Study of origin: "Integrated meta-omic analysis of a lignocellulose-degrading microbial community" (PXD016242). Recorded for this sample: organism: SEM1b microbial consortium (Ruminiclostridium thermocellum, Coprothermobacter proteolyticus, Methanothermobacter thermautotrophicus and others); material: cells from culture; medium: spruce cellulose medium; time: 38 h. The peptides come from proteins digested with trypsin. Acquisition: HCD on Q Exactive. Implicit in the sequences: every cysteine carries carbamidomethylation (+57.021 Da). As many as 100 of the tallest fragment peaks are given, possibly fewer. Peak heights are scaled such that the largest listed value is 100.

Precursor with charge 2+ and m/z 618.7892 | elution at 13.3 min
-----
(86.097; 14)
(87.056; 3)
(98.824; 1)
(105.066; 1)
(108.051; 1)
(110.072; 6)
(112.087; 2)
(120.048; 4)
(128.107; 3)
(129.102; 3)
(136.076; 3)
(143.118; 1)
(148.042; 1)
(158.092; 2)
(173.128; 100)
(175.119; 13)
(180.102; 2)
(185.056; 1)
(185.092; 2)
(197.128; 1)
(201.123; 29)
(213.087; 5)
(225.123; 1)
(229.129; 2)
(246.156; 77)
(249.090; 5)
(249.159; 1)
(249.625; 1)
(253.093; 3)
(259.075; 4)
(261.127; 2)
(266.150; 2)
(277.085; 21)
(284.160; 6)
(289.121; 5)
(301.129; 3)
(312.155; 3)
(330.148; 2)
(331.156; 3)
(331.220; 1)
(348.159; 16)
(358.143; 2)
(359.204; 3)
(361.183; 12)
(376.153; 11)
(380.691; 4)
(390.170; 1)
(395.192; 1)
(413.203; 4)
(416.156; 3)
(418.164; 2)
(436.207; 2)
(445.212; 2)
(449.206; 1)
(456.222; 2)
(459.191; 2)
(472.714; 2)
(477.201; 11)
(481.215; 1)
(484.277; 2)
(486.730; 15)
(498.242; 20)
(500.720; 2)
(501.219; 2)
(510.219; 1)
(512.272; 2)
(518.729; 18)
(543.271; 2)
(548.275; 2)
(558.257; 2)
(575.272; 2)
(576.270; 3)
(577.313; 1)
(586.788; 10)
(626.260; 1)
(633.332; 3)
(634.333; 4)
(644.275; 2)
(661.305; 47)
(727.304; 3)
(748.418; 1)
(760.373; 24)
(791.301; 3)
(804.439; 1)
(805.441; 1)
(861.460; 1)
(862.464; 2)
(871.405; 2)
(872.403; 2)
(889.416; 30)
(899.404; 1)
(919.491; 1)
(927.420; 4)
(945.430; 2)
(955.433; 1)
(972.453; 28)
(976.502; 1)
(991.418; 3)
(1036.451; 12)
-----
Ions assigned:
175.119 → y1 +R
246.156 → y2 +A
361.183 → y3 +D
498.242 → y4 +H
661.305 → y5 +Y
331.156 → y5++
760.373 → y6 +V
380.691 → y6++
889.416 → y7 +E
445.212 → y7++
1036.451 → y8 +M[Oxidation]
518.729 → y8++
575.272 → y9++ +I
201.123 → b2 +SI
348.159 → b3 +M[Oxidation]
477.201 → b4 +E
576.270 → b5 +V
991.418 → b8 +YHD
158.092 → y1-NH3
229.129 → y2-NH3
481.215 → y4-NH3
644.275 → y5-NH3
871.405 → y7-H2O
436.207 → y7-H2O++
972.453 → y8-CH4SO
486.730 → y8-CH4SO++
510.219 → y8-NH3++
543.271 → y9-CH4SO++
284.160 → b3-CH4SO
330.148 → b3-H2O
413.203 → b4-CH4SO
459.191 → b4-H2O
512.272 → b5-CH4SO
558.257 → b5-H2O
927.420 → b8-CH4SO
173.128 → a2
449.206 → a4
548.275 → a5
586.788 → precursor-CH4SO++
249.090 → internal-M[Oxidation]E-CO
253.093 → internal-HD
259.075 → internal-M[Oxidation]E-H2O
261.127 → internal-IM[Oxidation]
277.085 → internal-M[Oxidation]E
301.129 → internal-YH
358.143 → internal-M[Oxidation]EV-H2O
376.153 → internal-M[Oxidation]EV
390.170 → internal-IM[Oxidation]E
416.156 → internal-YHD
86.097 → Imm-L/I
110.072 → Imm-H
112.087 → Imm-R-NH3
136.076 → Imm-Y
872.403 → y7-H2O iso1
First choice: SIM[Oxidation]EVYHDAR
Confidence: very high, 99%
Alternative assignments: none
Modifications: oxidation on M3
Formula: C52H81N15O18S
Error: +2.7 ppm
Intensity explained: 87%
Backbone bonds with an ion: 9 of 9
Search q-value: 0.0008
Protein match: Pyrophosphate--fructose 6-phosphate 1-phosphotransferase (pfp, A3DCA6)
Order not shown by the fragments: none